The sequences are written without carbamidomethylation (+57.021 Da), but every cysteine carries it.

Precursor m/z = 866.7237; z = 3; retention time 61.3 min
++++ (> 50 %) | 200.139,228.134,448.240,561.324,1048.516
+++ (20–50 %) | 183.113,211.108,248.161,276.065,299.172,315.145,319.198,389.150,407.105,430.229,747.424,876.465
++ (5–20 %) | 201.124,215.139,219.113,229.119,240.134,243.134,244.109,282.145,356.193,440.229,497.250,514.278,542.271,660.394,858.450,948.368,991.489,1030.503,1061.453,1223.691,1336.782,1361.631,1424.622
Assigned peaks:
y2: 248.161
y3: 319.198
y4: 448.240
y5: 561.324
y6: 660.394
y7: 747.424
y8: 876.465
y9: 991.489
y10: 1048.516
y13: 1424.622
b2: 228.134
b3: 299.172
b4: 356.193
b5: 542.271
b8: 948.368
b9: 1061.453
y4-18: 430.229
y8-18: 858.450
y10-18: 1030.503
b2-17: 211.108
b3-17: 282.145
a2: 200.139
a5: 514.278
internal DI-28: 201.124
internal IE-28: 215.139
internal DI: 229.119
internal IE: 243.134
internal GW: 244.109
internal CD: 276.065
internal AGW: 315.145
internal CDI: 389.150
internal MCD: 407.105
Interpretation: NLAGWMCDILDNM(+15.99)GDESVIEATK (high)
PTMs: oxidation on M13; Theoretical neutral mass: 2597.1448 Da; Explained intensity: 90%; Organism: Aliivibrio salmonicida

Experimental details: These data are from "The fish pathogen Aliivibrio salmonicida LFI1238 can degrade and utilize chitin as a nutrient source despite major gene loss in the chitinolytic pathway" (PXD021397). The biological material was derived from Aliivibrio salmonicida LFI1238. Experimental condition: strain: LFI1238; medium: minimal medium with 1% beta-chitin as sole carbon source; time: mid-exponential phase. Proteins were proteolysed with trypsin. MS/MS on Q Exactive, fragmentation by HCD.